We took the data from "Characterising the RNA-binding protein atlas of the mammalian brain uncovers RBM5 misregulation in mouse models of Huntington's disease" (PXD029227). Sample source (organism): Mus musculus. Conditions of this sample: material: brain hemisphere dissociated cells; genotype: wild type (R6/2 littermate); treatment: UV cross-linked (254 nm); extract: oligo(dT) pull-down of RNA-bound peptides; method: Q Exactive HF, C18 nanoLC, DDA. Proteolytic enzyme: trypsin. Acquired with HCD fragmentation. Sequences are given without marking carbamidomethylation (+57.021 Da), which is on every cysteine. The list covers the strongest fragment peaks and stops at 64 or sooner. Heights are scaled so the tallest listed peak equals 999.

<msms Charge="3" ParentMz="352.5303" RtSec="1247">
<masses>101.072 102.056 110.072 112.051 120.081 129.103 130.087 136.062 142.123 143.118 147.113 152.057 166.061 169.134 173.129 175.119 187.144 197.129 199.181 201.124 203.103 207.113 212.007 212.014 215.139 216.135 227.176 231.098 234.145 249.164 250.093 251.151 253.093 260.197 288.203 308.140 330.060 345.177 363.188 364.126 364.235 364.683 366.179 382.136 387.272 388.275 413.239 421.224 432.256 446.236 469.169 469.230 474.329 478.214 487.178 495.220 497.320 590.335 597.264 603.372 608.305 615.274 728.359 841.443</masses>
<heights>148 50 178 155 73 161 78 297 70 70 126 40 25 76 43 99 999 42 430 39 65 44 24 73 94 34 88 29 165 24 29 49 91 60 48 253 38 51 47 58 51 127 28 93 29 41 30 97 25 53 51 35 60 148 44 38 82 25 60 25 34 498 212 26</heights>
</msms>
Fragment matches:
147.11 → y1
234.15 → y2
363.19 → y3
478.21 → y4
615.27 → y5
308.14 → y5++
728.36 → y6
364.68 → y6++
841.44 → y7
421.22 → y7++
215.14 → b2
129.10 → y1-H2O
130.09 → y1-NH3
216.14 → y2-H2O
345.18 → y3-H2O
231.10 → y4-NH3++
597.26 → y5-H2O
197.13 → b2-H2O
446.24 → b8-H2O++
187.14 → a2
199.18 → internal-II-CO
227.18 → internal-II
251.15 → internal-IH
253.09 → internal-HD
364.13 → internal-HDE-H2O
364.24 → internal-IIH
366.18 → internal-IHD
382.14 → internal-HDE
469.17 → internal-HDES
495.22 → internal-IHDE
102.06 → E immonium
110.07 → H immonium
Assignment: TIIIHDESK (prob. 0.99)
Modifications: none | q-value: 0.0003 | Protein match: Dedicator of cytokinesis protein 5 (Dock5, B2RY04) | Protein's organism: Mus musculus | Residues whose order the peaks leave open: T1-I2